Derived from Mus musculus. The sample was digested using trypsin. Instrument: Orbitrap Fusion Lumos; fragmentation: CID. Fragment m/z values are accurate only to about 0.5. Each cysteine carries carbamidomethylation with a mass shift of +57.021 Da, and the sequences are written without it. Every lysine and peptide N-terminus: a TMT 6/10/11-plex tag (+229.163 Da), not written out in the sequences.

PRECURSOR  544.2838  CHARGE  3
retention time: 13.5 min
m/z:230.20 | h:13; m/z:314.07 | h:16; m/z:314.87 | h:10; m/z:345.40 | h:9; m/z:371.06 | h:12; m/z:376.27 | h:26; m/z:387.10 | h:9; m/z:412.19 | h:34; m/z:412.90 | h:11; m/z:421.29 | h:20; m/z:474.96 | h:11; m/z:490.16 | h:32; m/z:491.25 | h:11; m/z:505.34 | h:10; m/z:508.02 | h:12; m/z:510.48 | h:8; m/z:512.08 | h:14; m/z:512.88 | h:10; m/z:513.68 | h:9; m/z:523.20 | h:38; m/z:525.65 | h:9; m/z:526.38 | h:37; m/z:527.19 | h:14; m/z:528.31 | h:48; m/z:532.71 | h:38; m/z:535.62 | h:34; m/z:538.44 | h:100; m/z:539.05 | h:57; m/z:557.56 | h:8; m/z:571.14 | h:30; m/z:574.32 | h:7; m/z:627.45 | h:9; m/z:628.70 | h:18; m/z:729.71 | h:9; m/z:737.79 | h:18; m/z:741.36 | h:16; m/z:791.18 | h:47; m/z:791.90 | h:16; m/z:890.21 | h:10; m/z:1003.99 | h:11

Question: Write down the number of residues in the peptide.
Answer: Number of residues: 10.

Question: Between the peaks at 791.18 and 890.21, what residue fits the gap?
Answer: It works out to 99.03, which fits valine (V) (residue mass 99.07).

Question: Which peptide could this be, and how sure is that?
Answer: GTCQDVNHNK [98%]

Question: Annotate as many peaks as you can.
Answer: 314.07 -> y(3)++, 376.27 -> y(1), 387.10 -> b(5)-H2O++, 490.16 -> y(2), 491.25 -> y(2) isotope, 538.44 -> precursor-H2O+++, 571.14 -> b(8)++, 627.45 -> y(3), 628.70 -> b(9)++, 741.36 -> y(4), 791.18 -> b(5), 890.21 -> b(6)

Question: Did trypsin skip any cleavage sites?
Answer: No site was missed.

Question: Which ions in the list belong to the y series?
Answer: y1, y2, y3 and y4.